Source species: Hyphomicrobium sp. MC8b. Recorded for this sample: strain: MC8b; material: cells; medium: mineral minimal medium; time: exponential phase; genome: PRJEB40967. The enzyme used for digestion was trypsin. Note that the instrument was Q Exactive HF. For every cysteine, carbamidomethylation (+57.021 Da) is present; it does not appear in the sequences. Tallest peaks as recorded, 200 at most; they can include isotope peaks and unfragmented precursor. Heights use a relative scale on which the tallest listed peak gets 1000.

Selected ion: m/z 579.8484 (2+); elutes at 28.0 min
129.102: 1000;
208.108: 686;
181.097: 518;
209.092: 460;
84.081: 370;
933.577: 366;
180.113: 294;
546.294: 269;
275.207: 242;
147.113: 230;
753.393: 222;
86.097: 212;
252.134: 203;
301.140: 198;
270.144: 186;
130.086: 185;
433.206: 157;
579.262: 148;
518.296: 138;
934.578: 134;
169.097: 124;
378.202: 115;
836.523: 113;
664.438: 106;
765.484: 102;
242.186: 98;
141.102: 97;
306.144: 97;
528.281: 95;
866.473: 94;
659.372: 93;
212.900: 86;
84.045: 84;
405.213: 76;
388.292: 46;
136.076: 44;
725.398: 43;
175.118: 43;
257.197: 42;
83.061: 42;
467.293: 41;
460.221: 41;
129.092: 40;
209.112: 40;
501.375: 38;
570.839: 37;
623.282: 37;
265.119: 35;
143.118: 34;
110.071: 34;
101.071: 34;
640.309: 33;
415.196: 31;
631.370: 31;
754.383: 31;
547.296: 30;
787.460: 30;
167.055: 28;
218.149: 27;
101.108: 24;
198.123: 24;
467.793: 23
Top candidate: QPPATYLIKK
Confidence: secure
Formula: C55H91N13O14 | Theoretical neutral mass: 1157.6808 Da | Matched intensity: 77% | Order taken from the database: Q1-P2
Identified fragments:
129.102 → y1-18
208.108 → b2-18
209.092 → b2-17
84.081 → imm. K-17
933.577 → y8
546.294 → internal PATYL
275.207 → y2
147.113 → y1
753.393 → b7-18
86.097 → imm. L/I
252.134 → internal PAT-18
270.144 → internal PAT
130.086 → y1-17
433.206 → internal PATY
934.578 → y8 M+1
169.097 → internal PA
378.202 → internal TYL
836.523 → y7
664.438 → y5
765.484 → y6
242.186 → internal IK
141.102 → internal PA-28
306.144 → b3-17
866.473 → b8-18
659.372 → internal PATYLI
84.045 → imm. Q-17
388.292 → y3
136.076 → imm. Y
257.197 → y2-18
467.293 → y8^2
209.112 → b2-18 M+1
501.375 → y4
570.839 → precursor-18^2
265.119 → internal TY
101.071 → a1
640.309 → b6-18
754.383 → b7-17
547.296 → internal PATYL M+1
101.108 → imm. K
198.123 → a2
467.793 → y8^2 M+1